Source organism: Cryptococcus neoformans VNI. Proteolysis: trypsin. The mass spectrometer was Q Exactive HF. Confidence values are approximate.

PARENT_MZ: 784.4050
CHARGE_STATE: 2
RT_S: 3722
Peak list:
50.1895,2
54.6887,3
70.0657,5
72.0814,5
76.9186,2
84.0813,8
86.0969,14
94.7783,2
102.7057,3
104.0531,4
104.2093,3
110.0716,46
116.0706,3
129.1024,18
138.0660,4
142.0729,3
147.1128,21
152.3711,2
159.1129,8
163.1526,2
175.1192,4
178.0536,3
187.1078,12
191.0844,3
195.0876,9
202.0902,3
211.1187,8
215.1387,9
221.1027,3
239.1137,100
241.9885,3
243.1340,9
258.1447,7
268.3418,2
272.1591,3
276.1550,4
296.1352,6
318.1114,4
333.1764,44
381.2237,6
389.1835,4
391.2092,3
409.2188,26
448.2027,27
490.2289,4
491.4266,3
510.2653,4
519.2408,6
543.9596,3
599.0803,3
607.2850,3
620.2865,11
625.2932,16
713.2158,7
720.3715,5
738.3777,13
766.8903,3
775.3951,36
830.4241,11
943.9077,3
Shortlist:
  HTGITDIPLTAN[Deamidated]GEK | 0.99
Formula: C67H110N18O25
Precursor mass error: +4.1 ppm
Intensity explained: 78%
Bond coverage: 12 of 14
Protein match: Phosphoglycerate mutase (CNAG_05892, J9VP01)
Position in protein: 25-39
Taxon: Cryptococcus neoformans
Measured neutral mass: 1566.795 Da
Order not fixed by the main ion series: H1-T2, P8-L9
What each peak is:
y1+: 147.11
y2+: 276.16
y3+: 333.18
y4+: 448.20
y5+: 519.24
y6+: 620.29
y8+: 830.42
b2+: 239.11
b3+: 296.14
b4+: 409.22
b5+: 510.27
b6+: 625.29
b7+: 738.38
y1-H2O+: 129.10
y2-H2O+: 258.14
b2-H2O+: 221.10
b4-H2O+: 391.21
b6-H2O+: 607.29
b7-H2O+: 720.37
a2+: 211.12
a4+: 381.22
parent-H2O++: 775.40
internal-IT: 215.14
internal-TGI: 272.16
Imm-P: 70.07
Imm-K-NH3: 84.08
Imm-L/I: 86.10
Imm-H: 110.07